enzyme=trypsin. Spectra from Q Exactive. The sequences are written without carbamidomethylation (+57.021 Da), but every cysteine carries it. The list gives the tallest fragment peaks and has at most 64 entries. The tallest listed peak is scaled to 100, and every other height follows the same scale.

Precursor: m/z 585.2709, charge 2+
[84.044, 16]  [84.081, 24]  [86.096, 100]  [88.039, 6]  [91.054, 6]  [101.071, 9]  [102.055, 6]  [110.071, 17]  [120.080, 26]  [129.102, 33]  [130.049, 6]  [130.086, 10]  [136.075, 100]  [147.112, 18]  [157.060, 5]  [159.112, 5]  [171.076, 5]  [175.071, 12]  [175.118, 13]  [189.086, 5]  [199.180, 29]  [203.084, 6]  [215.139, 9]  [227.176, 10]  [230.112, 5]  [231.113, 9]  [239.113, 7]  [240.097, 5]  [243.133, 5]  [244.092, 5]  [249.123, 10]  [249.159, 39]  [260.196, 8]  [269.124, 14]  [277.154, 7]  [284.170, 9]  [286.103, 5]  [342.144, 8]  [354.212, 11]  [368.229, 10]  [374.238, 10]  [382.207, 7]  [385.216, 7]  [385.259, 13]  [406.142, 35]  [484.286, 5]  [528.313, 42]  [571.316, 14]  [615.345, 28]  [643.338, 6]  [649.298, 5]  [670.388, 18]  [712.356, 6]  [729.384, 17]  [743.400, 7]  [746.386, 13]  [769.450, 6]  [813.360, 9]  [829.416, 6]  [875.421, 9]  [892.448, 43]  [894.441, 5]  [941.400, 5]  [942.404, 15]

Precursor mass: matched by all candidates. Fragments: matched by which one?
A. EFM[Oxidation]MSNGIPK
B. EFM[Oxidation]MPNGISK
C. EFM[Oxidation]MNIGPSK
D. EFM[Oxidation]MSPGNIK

EFM[Oxidation]MSPGNIK, listed as D.

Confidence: 0.99
Annotation:
mz,ion
84.04,imm E-H2O
84.08,imm K-NH3
86.10,imm L/I
102.06,a(1)
120.08,imm F
129.10,y(1)-H2O
130.09,y(1)-NH3
147.11,y(1)
249.12,a(2)
260.20,y(2)
269.12,internal-PGN
374.24,y(3)
382.21,internal-PGNI
406.14,b(3)-H2O
528.31,y(5)
615.35,y(6)
746.39,y(7)
829.42,y(8)-CH4SO